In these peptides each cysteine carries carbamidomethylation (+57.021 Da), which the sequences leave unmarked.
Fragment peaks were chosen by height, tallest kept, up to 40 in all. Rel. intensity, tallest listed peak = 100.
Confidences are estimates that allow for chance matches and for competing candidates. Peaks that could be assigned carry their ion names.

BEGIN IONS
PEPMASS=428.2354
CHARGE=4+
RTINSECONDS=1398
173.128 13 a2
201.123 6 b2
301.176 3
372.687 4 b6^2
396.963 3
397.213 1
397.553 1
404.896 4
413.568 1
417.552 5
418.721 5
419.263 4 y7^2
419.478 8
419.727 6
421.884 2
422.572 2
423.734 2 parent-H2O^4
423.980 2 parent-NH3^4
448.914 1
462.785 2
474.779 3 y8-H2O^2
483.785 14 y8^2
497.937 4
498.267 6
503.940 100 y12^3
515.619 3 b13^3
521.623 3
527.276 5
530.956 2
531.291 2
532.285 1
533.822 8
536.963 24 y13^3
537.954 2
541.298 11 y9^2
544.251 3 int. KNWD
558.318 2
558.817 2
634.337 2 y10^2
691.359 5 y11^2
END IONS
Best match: TVKNWDETVKKSKF
Confidence in the match: 99%
Modified residues: none
Formula: C78H124N20O23
Monoisotopic mass: 1708.9148 Da
Precursor mass error: -1.4 ppm
Backbone bonds with an ion: 8 of 13
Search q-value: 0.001
Protein: Protein disulfide-isomerase (PDI, O48949)
Taxon: Chlamydomonas reinhardtii
Precursor neutral mass: 1708.912 Da
Stretches of unproven order: T8-K13

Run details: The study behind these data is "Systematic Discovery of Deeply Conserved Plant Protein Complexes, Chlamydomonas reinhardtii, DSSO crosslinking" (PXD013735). This one is from Chlamydomonas reinhardtii. Sample conditions: run type: fraction series; strain: UTEX 90; material: whole-cell native extract; treatment: DSSO crosslinking (0.5 mM, 1 hour); extract: size exclusion chromatography fraction of native extract; fraction: SEC fraction 15. Protease used: chymotrypsin. Mass spectrometer Orbitrap Fusion Lumos, fragmentation CID.